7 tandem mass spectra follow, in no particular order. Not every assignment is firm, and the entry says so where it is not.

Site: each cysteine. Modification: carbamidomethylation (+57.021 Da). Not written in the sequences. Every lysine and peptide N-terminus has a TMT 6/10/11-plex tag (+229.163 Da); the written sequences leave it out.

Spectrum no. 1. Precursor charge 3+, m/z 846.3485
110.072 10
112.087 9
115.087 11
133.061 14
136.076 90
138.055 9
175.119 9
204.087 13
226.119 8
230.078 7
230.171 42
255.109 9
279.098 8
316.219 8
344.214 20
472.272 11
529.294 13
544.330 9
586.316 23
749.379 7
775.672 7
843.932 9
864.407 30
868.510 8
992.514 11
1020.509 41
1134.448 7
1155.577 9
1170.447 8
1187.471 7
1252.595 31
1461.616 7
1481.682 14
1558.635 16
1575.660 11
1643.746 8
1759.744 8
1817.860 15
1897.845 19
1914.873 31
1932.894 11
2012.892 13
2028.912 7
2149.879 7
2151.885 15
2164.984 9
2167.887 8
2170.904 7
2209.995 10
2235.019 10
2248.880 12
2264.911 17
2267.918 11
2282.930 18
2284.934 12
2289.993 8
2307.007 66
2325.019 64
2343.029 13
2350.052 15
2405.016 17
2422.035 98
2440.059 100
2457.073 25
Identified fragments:
immonium Y 136.076
b18-H3PO4 2307.007
intact tag 230.171
b7 1020.509
b15-H3PO4 1914.873
b9-H3PO4 1252.595
b6 864.407
b4 586.316
b1 344.214
y1 133.061
b3 529.294
a7 992.514
y13-H3PO4 1575.660
b2 472.272
immonium R-NH3 112.087
a1 316.219
y10-NH3 1170.447
b13-H3PO4 1643.746
y10 1187.471
b16-H3PO4 2028.912
b5 749.379
y2-H2O 230.078
ID: NQGGYDRYS[+79.9663]GGNYRDNYDN
Estimated confidence: 99%
Backbone bonds with an ion: 9 of 18 | Protein match: RNA-binding protein 3 (RBM3, P98179) | Location: 139-157 | Species: Homo sapiens | Residues whose order the peaks leave open: Y8-S9, G10-D18

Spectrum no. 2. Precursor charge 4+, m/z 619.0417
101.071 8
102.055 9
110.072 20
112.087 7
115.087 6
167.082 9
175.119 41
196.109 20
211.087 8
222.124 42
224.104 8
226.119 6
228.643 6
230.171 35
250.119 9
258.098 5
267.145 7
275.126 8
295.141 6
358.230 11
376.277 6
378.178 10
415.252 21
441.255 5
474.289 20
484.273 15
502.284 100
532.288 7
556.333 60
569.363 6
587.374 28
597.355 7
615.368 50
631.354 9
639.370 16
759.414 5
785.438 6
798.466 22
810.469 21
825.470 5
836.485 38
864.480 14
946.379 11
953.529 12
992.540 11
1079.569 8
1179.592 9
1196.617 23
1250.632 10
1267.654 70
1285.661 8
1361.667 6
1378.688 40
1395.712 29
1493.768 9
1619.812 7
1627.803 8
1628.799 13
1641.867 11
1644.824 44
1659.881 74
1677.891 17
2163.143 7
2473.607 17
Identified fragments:
b3 502.284
y11-H3PO4 1267.654
y4 556.333
b4 615.368
y1 175.119
intact tag 230.171
y12-H3PO4 1395.712
a4 587.374
y10-H3PO4 1196.617
b2 415.252
a3 474.289
y5-H3PO4 639.370
b3-H2O 484.273
y8-H3PO4 953.529
b1 358.230
immonium E 102.055
immonium Q 101.071
immonium R-NH3 112.087
b4-H2O 597.355
int. PQ 226.119
b6-H3PO4 785.438
y7-H3PO4 825.470
ID: QGSITS[+79.9663]PQANEQSVT[+79.9663]PQRR
Estimated confidence: 75%
Could also be: QGSIT[+79.9663]SPQANEQSVT[+79.9663]PQRR (20%)
Protein match: Serine/arginine repetitive matrix protein 2 (SRRM2, Q9UQ35) | Location: 852-870 | Species: Homo sapiens

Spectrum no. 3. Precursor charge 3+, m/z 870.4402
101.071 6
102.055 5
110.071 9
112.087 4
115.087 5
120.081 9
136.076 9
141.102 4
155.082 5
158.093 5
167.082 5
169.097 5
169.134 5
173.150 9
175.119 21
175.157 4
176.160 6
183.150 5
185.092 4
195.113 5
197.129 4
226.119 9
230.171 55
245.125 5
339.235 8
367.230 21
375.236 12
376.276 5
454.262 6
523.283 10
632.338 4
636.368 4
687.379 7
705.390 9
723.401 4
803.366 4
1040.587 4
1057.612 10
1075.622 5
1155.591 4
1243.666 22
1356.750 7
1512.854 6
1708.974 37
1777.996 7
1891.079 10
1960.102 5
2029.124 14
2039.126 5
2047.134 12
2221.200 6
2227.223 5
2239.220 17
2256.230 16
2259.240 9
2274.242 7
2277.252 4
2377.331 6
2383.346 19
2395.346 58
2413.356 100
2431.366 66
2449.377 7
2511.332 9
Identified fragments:
intact tag 230.171
y16 1708.974
y12 1243.666
b1 367.230
y1 175.119
y3 375.236
y18-H3PO4 1891.079
b3-H3PO4 523.283
immonium H 110.071
a1 339.235
y13 1356.750
y17-H3PO4 1777.996
y14 1512.854
b2 454.262
y2-NH3 245.125
immonium E 102.055
y1-NH3 158.093
immonium R-NH3 112.087
y6 632.338
b8-H3PO4 1155.591
b5-H3PO4 803.366
b4-H3PO4 636.368
ID: HSS[+79.9663]IS[+79.9663]PVRLPLNSSLGAELSR
Estimated confidence: 95%
Backbone bonds with an ion: 9 of 20 | Protein match: Cyclin-dependent kinase 12 (CDK12, Q9NYV4) | Location: 381-401 | Species: Homo sapiens | Residues whose order the peaks leave open: S3-S5, P6-V7, P10-L15, G16-E18, L19-S20

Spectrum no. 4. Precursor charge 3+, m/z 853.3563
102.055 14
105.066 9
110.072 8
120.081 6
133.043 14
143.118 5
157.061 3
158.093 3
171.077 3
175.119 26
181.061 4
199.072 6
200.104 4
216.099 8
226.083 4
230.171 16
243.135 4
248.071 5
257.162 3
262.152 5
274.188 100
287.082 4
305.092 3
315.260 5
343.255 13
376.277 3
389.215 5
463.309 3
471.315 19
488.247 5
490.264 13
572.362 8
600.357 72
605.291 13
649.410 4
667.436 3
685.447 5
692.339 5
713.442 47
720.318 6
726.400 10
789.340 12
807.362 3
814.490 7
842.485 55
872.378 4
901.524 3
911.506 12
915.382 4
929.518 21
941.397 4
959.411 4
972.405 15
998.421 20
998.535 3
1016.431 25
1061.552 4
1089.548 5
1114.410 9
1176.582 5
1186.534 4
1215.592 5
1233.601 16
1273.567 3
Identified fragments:
y2 274.188
b3 600.357
b5 842.485
b4 713.442
y1 175.119
b6 929.518
b2 471.315
b9 1233.601
intact tag 230.171
immonium E 102.055
immonium C(cam) 133.043
y4 490.264
b1 343.255
y5 605.291
b6-H2O 911.506
y7-H3PO4 789.340
y10-H3PO4 1114.410
a3 572.362
a5 814.490
y6 720.318
b7 1089.548
y3 389.215
b9-H2O 1215.592
a4 685.447
b8 1176.582
int. SC 248.071
a1 315.260
a7 1061.552
int. EL 243.135
int. CSG-H2O 287.082
y2-NH3 257.162
int. CSG 305.092
a6 901.524
y1-NH3 158.093
ID: LQELESCSGLGS[+79.9663]TS[+79.9663]DDTDVR
Estimated confidence: 50%
Could also be: LQELESCSGLGST[+79.9663]S[+79.9663]DDTDVR (35%); LQELESCSGLGS[+79.9663]T[+79.9663]SDDTDVR (10%)
Protein match: GTPase-activating protein and VPS9 domain-containing protein 1 (GAPVD1, Q14C86) | Location: 735-754 | Species: Homo sapiens

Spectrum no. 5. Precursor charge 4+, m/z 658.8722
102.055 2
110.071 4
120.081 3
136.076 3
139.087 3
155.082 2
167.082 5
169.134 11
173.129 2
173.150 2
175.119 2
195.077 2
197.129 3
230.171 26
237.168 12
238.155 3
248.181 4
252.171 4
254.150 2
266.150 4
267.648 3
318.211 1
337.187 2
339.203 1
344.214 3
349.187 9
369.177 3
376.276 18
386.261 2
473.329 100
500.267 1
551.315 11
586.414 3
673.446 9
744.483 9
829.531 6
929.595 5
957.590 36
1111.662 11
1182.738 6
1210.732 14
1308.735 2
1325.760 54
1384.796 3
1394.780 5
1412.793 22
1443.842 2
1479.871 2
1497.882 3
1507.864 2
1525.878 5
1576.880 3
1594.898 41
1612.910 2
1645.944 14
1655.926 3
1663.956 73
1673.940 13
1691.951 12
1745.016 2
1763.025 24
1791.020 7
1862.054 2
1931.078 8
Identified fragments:
y2 473.329
b8 1325.760
b11-H3PO4 1594.898
b4 957.590
intact tag 230.171
b9 1412.793
y1 376.276
b7 1210.732
b12-H3PO4 1691.951
y2^2 237.168
b6 1111.662
int. PV-CO 169.134
y4 673.446
y5 744.483
b13-H3PO4 1791.020
b3 829.531
a7 1182.738
b10 1525.878
b9-H2O 1394.780
a4 929.595
y3 586.414
int. PGVD 369.177
a9 1384.796
int. PV 197.129
b1 344.214
a10 1497.882
b14-H3PO4 1862.054
b10-H2O 1507.864
b8-NH3 1308.735
int. PG 155.082
int. PGV 254.150
ID: NQKQPGVDSLS[+79.9663]PVASLPK
Estimated confidence: 98%
Backbone bonds with an ion: 13 of 17 | Protein match: Zinc finger MYM-type protein 2 (ZMYM2, Q9UBW7) | Location: 295-312 | Species: Homo sapiens | Residues whose order the peaks leave open: Q2-K3, P5-G6, S11-V13

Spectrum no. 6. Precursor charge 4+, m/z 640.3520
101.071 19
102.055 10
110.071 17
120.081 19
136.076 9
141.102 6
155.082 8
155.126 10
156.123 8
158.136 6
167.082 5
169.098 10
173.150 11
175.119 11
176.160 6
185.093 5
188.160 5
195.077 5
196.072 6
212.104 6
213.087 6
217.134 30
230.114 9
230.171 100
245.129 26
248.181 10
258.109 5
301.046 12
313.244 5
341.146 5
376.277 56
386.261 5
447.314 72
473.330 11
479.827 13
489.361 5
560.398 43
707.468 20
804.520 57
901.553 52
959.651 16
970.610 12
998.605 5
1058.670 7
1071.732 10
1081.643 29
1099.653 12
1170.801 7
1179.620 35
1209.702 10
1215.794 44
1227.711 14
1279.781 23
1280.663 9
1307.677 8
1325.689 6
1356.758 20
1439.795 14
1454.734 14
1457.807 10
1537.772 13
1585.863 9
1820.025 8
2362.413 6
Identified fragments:
intact tag 230.171
y2 447.314
y5 804.520
y1 376.277
b5-H3PO4 901.553
y3 560.398
b7-H2O 1179.620
int. PF-CO 217.134
int. PF 245.129
y4 707.468
b9-H3PO4 1356.758
immonium F 120.081
immonium Q 101.071
b9 1454.734
b8-H3PO4 1227.711
b10-H2O 1537.772
b7-H3PO4 1099.653
int. AP 169.098
b10-H3PO4 1457.807
immonium E 102.055
int. TQ 230.114
b11-H3PO4 1585.863
b8-H2O 1307.677
int. AP-CO 141.102
b8 1325.689
int. TQ-H2O 212.104
int. QE 258.109
b6-H3PO4 998.605
ID: KSTGS[+79.9663]PTQETQAPFIAK
Estimated confidence: 85%
Could also be: KST[+79.9663]GSPTQETQAPFIAK (5%)
Backbone bonds with an ion: 7 of 16 | Protein match: Isoform 2 of Zinc finger protein 185 (ZNF185, O15231-2) | Location: 62-78 | Species: Homo sapiens | Residues whose order the peaks leave open: K1-Q8, T10-A12

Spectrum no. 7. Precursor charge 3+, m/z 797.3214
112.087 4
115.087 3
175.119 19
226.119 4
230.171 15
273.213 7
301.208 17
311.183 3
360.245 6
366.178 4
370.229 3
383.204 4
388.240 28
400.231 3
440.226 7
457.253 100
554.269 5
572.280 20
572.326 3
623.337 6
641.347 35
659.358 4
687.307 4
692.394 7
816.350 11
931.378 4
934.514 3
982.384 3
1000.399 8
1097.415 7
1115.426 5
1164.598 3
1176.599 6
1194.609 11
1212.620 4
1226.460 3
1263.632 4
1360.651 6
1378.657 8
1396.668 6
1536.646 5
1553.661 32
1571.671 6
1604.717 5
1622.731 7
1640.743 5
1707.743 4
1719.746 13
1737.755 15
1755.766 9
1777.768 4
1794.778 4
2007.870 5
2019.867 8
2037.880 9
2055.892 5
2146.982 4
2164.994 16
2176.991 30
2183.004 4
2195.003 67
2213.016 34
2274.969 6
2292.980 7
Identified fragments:
y4 457.253
b5-H3PO4 641.347
y14-H3PO4 1553.661
b2 388.240
y5 572.280
y1 175.119
b1 301.208
intact tag 230.171
y7 816.350
b10-H3PO4 1194.609
y9-H3PO4 1000.399
a1 273.213
y4-NH3 440.226
a2 360.245
y10-H3PO4 1115.426
y5-H2O 554.269
immonium R-NH3 112.087
y3-NH3 383.204
y8 931.378
y6 687.307
int. PQ 226.119
b2-H2O 370.229
b4 572.326
y3 400.231
int. PGR 311.183
ID: ASPSS[+79.9663]PGRQDS[+79.9663]DEDDGPQR
Estimated confidence: 98%
Backbone bonds with an ion: 10 of 18 | Protein match: Tight junction protein ZO-3 (TJP3, O95049) | Location: 102-120 | Species: Homo sapiens | Residues whose order the peaks leave open: P3-S4, S5-S11, P17-Q18

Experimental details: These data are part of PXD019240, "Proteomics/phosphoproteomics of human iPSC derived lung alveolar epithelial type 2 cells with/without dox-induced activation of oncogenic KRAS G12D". Sample organism: Homo sapiens. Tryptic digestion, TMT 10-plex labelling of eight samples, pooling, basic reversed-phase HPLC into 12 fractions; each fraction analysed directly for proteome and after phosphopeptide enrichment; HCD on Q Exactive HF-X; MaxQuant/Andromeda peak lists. Cleaved with trypsin. Mass spectrometer used: Q Exactive HF-X. Charge deconvolution was applied to those fragments whose charge was readable.